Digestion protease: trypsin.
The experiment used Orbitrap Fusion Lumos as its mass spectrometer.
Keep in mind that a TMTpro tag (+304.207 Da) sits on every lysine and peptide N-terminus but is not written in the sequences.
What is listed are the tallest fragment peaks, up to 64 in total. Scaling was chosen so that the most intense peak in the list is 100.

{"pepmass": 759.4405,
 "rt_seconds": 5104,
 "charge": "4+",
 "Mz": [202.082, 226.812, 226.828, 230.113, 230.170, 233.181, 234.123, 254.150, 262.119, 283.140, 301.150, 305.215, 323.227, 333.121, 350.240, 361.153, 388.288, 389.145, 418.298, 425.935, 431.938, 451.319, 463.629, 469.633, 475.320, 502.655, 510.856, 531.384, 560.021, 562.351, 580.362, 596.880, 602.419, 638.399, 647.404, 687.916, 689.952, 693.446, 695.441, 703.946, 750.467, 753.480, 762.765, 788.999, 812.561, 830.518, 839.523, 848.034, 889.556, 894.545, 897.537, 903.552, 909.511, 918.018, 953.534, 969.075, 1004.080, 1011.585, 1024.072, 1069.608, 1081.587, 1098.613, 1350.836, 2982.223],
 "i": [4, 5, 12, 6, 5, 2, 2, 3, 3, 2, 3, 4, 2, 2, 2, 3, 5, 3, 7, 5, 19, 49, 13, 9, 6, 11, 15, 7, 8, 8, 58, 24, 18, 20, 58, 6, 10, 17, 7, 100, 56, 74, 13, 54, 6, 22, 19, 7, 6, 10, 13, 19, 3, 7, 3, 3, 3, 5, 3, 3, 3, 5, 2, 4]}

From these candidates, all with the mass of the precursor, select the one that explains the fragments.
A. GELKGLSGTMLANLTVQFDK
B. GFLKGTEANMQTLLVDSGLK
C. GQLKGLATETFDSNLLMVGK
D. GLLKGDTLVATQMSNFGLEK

Which one? D, GLLKGDTLVATQMSNFGLEK.

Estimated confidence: 98%
Fragment assignments:
internal SN: 202.082
internal TQ: 230.113
internal NF-CO: 234.123
internal NF: 262.119
internal ATQ-H2O: 283.140
internal ATQ: 301.150
whole tag: 305.215
internal MSN: 333.121
internal TQM: 361.153
y1: 451.319
b2: 475.320
b4++: 510.856
y2-H2O: 562.351
y2: 580.362
b6++: 596.880
b7-H2O++: 638.399
b7++: 647.404
y3: 693.446
b8++: 703.946
y4: 750.467
b9++: 753.480
b10++: 788.999
b11-H2O++: 830.518
b11++: 839.523
b12-H2O++: 894.545
y5: 897.537
b12++: 903.552
b13++: 969.075
b14-NH3++: 1004.080
y6: 1011.585
b15++: 1069.608
y7-NH3: 1081.587
y7: 1098.613